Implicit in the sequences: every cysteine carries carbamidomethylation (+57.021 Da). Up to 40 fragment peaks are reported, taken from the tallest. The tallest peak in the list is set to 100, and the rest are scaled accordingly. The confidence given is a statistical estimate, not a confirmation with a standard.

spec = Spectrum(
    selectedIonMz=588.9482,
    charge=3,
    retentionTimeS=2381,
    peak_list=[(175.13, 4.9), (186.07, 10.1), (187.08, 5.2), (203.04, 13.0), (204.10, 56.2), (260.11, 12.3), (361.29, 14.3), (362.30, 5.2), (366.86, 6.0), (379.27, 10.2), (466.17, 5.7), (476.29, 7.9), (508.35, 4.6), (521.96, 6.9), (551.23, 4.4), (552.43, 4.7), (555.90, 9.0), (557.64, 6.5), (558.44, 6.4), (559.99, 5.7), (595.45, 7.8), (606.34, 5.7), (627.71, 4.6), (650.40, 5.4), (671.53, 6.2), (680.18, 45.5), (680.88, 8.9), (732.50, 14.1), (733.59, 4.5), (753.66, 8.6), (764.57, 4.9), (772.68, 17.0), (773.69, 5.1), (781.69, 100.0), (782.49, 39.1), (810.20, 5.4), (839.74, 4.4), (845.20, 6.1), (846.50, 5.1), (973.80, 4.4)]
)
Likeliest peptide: SDGFFTHKLHEFDGK (confidence 99%)
Mods: none | Molecular formula: C81H113N21O24 | Share of listed intensity explained: 60% | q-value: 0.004 | Order not fixed by the main ion series: S1-D2, H7-L9, H10-E11, F12-D13, G14-K15
Explained peaks:
175.13,a2
186.07,y2-18
203.04,b2
204.10,y2
260.11,b3
466.17,y4
508.35,b9-18^2
555.90,y9^2
606.34,y10^2
650.40,b11^2
680.18,y11^2
732.50,y6
733.59,y6 iso1
753.66,y12^2
781.69,b13^2 or y13^2

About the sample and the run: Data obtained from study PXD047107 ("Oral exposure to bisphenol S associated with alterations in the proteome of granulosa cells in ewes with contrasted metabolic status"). The sample was sourced from Ovis aries. Peptides were produced with trypsin as the protease. Recorded on LTQ Orbitrap Velos. MS2 resolution: low (0.5 m/z tolerance).